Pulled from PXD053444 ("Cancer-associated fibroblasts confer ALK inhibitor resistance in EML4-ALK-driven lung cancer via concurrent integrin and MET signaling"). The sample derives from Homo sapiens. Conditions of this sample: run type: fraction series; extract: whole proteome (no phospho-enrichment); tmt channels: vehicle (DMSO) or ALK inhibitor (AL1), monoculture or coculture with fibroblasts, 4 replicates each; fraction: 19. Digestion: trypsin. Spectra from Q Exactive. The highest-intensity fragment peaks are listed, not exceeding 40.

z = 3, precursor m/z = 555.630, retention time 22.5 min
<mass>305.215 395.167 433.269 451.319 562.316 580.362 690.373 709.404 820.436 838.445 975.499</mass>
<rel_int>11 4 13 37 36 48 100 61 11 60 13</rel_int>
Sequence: [TMTpro]-QEQHEEEK[TMTpro]
Match confidence: 99%
Calculated mass: 1663.8663 Da | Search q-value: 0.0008 | Species: Homo sapiens | Neutral mass: 1663.868 Da
Annotation:
690.37 → b3
709.40 → y3
838.45 → y4
580.36 → y2
451.32 → y1
562.32 → b2
433.27 → b1
975.50 → y5
820.44 → y4-H2O
305.22 → whole tag
395.17 → int. EQH